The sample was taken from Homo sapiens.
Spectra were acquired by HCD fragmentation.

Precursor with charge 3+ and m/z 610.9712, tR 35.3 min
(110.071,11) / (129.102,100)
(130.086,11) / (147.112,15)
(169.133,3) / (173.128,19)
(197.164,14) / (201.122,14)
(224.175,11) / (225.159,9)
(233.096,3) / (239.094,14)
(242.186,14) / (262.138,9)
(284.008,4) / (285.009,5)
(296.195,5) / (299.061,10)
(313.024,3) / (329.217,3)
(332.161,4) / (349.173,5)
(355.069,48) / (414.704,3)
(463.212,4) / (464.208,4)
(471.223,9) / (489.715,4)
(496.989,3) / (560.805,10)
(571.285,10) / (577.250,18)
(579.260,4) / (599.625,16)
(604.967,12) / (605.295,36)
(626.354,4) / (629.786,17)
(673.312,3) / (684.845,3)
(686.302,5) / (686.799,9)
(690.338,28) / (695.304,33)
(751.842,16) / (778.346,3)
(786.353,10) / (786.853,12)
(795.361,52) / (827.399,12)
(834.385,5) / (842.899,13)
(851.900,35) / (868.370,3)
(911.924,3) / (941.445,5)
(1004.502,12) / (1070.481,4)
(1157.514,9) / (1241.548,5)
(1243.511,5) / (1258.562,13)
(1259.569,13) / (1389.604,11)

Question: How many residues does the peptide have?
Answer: Length: 16 residues.

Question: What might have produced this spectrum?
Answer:
1) KLSIMTSENHLNNSDK (firm, 99%)

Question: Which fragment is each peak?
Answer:
* 147.11 = y1
* 262.14 = y2
* 349.17 = y3
* 463.21 = y4
* 577.25 = y5
* 690.34 = y6
* 827.40 = y7
* 941.45 = y8
* 471.22 = y8 2+
* 1070.48 = y9
* 1157.51 = y10
* 579.26 = y10 2+
* 1258.56 = y11
* 629.79 = y11 2+
* 1389.60 = y12
* 695.30 = y12 2+
* 751.84 = y13 2+
* 795.36 = y14 2+
* 851.90 = y15 2+
* 242.19 = b2
* 329.22 = b3
* 1004.50 = b9
* 571.29 = b10 2+
* 684.85 = b12 2+
* 842.90 = b15 2+
* 129.10 = y1-H2O
* 130.09 = y1-NH3
* 673.31 = y6-NH3
* 686.30 = y12-H2O 2+
* 786.35 = y14-H2O 2+
* 786.85 = y14-NH3 2+
* 224.18 = b2-H2O
* 225.16 = b2-NH3
* 834.39 = b15-NH3 2+
* 604.97 = precursor-H2O 3+
* 605.30 = precursor-NH3 3+
* 173.13 = int(LS-CO)
* 201.12 = int(LS)
* 233.10 = int(MT)
* 332.16 = int(SIM)
* 110.07 = imm H
* 1259.57 = y11 iso1

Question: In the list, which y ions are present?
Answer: y1, y2, y3, y4, y5, y6, y7, y8, y9, y10, y11, y12, y13, y14 and y15.